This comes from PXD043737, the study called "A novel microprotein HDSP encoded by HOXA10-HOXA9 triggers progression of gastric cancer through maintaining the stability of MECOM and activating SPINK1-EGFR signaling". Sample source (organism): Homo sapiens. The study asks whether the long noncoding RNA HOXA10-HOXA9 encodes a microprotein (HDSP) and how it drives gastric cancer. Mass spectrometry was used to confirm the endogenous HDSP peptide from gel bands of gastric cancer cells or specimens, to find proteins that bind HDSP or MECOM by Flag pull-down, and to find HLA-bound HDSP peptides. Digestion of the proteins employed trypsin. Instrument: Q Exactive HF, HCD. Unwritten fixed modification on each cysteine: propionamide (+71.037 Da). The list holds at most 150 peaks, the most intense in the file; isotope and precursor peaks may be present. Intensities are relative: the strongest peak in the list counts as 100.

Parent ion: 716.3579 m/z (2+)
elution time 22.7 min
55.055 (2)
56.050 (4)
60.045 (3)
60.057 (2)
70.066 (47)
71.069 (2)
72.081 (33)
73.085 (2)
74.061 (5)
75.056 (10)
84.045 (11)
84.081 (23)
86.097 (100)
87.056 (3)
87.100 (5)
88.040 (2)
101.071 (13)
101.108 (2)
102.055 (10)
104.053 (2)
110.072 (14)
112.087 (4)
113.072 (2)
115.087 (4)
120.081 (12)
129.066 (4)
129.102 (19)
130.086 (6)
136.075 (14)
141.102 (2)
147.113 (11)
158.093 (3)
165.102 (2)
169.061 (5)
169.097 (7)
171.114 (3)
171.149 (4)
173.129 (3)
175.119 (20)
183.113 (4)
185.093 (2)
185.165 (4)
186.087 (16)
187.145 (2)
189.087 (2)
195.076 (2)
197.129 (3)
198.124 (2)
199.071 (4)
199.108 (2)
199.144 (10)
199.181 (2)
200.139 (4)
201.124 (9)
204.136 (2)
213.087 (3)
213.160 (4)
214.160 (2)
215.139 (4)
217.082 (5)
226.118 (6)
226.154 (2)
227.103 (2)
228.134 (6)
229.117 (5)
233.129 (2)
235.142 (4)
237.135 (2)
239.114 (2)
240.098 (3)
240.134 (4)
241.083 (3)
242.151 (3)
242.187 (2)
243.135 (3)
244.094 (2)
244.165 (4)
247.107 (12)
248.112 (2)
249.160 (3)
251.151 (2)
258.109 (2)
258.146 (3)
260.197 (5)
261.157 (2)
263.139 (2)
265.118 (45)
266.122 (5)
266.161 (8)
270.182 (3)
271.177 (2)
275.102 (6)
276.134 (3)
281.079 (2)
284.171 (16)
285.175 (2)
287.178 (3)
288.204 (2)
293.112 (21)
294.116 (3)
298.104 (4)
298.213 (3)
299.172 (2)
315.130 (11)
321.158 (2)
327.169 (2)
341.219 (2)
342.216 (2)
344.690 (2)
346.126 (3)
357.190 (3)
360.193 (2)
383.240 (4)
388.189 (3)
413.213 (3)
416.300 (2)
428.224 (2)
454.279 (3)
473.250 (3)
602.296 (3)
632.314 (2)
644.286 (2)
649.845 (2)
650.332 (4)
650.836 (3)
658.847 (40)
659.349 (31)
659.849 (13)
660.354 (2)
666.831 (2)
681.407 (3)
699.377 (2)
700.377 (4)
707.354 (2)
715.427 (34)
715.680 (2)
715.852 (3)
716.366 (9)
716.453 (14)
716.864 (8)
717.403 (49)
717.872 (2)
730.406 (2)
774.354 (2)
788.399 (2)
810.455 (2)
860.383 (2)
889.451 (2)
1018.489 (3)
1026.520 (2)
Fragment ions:
86.097: imm. L/I
265.118: a2
72.081: imm. V
84.081: imm. K-NH3
293.112: b2
129.102: y1-H2O
284.171: y2
136.075: imm. Y
110.072: imm. H
101.071: imm. Q
147.113: y1
84.045: imm. E-H2O
102.055: a1
266.161: y2-H2O
130.086: y1-NH3
275.102: b2-H2O
266.122: a2 M+1
87.100: imm. L/I M+1
383.240: y3
60.045: imm. S
346.126: internal-SEE
388.189: b3-H2O
681.407: y6
294.116: b2 M+1
454.279: y4
299.172: internal-VQA
1026.520: y9
101.108: imm. K
285.175: y2 M+1
73.085: imm. V M+1
707.354: precursor-H2O++
Possible identities:
1) EYLSEEVQAVHK (0.99)
Mods: none
Molecular formula: C63H98N16O22
Calculated monoisotopic mass: 1430.7042 Da
Explained intensity: 39%
Backbone bonds with an ion: 7 of 11
Observed mass: 1430.701 Da
Order taken from the database: E1-Y2, S4-E6, V7-Q8